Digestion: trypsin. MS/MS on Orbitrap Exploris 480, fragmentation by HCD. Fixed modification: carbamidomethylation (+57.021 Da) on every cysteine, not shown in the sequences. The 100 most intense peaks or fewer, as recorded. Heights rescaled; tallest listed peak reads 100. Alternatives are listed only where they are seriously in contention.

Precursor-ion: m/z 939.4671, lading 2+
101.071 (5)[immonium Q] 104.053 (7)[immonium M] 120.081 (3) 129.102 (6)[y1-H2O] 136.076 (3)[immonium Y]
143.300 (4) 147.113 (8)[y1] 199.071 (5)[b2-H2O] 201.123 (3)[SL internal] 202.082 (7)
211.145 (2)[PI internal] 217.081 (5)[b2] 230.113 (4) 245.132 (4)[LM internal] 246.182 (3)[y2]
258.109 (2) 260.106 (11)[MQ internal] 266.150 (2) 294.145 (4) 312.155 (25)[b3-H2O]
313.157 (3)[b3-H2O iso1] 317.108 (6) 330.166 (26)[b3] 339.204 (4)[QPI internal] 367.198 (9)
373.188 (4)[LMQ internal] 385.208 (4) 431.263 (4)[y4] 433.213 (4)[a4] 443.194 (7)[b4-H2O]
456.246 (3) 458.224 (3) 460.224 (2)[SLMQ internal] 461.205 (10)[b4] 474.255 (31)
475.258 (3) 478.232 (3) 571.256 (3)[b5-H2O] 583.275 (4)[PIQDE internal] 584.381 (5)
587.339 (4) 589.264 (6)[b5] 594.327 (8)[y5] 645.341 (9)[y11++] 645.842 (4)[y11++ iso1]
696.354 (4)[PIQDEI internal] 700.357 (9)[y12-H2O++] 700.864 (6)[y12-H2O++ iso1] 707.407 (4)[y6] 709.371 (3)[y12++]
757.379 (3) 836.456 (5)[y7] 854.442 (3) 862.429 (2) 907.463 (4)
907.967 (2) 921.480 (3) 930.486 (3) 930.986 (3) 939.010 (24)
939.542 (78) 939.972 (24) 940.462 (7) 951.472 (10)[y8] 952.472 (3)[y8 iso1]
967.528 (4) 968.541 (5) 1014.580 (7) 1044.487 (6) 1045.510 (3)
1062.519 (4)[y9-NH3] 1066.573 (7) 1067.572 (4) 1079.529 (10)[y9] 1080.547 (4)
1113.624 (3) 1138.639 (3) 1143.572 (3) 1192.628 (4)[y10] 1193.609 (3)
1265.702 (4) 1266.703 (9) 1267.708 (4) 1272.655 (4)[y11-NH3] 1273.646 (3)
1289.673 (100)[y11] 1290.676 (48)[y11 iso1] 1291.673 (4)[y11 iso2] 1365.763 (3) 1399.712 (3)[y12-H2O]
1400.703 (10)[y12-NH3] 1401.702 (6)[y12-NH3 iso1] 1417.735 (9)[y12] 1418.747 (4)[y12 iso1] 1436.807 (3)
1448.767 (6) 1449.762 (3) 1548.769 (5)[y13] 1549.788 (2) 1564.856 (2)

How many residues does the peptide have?
16 residues.

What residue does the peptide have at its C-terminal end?
Lysine (K)

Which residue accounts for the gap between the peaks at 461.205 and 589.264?
The step is 128.059; glutamine (Q) has residue mass 128.059 and matches it.

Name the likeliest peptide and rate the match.
ESLMQPIQDEIYNAVK
Conf.: 0.99

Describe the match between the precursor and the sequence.
m/z (calc) = 939.4693; error = -2.4 ppm.

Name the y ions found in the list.
y1, y2, y4, y5, y6, y7, y8, y9, y10, y11, y12 and y13.

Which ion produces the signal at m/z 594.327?
The signal at m/z 594.327 corresponds to y5, namely the last 5 residues (YNAVK), charge 1+.